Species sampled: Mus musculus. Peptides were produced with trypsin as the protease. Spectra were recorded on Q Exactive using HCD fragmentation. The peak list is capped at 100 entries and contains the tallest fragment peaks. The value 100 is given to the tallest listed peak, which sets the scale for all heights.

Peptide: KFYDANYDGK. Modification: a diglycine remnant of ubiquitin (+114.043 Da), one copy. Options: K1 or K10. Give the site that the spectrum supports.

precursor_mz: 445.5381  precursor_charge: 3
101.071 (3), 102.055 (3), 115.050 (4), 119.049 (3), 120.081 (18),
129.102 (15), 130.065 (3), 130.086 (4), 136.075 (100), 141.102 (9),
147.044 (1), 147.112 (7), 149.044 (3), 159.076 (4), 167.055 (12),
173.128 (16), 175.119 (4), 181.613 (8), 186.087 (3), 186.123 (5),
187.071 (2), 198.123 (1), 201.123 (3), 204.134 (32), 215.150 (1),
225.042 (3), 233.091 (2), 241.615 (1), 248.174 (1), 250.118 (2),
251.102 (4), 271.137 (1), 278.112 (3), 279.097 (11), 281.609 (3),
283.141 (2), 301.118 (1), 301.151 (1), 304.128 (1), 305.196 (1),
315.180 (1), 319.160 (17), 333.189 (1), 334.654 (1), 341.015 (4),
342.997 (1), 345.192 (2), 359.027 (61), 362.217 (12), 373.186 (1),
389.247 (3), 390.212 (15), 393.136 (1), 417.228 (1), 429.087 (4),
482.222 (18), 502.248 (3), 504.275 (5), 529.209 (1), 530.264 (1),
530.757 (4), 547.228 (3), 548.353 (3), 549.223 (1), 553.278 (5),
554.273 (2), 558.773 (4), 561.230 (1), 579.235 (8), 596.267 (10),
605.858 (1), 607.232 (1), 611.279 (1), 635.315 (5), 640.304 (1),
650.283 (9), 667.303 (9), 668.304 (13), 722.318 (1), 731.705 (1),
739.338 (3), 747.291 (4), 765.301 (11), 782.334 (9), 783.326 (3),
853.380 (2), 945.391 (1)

K1 accounts for y2 at 204.134, y3 at 319.160 and y4 at 482.222, which K10 cannot do. It is on K1, making the peptide K(+114.04)FYDANYDGK.

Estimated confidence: almost certain
Annotation:
| m/z | ion |
|---|---|
| 120.081 | imm. F |
| 129.102 | y1-H2O |
| 130.086 | y1-NH3 |
| 136.075 | imm. Y |
| 147.112 | y1 |
| 159.076 | DA-CO internal |
| 186.087 | AN internal |
| 186.123 | y2-H2O |
| 187.071 | DA internal |
| 204.134 | y2 |
| 215.150 | a1 |
| 241.615 | y4++ |
| 250.118 | NY-CO internal |
| 251.102 | YD-CO internal |
| 278.112 | NY internal |
| 279.097 | YD internal |
| 301.151 | y3-H2O |
| 319.160 | y3 |
| 334.654 | b4++ |
| 362.217 | a2 |
| 373.186 | b2-NH3 |
| 390.212 | b2 |
| 393.136 | NYD internal |
| 482.222 | y4 |
| 553.278 | b3 |
| 579.235 | y5-NH3 |
| 596.267 | y5 |
| 640.304 | a4 |
| 667.303 | y6 |
| 668.304 | b4 |
| 722.318 | b5-NH3 |
| 739.338 | b5 |
| 765.301 | y7-NH3 |
| 782.334 | y7 |
| 853.380 | b6 |
| 945.391 | y8 |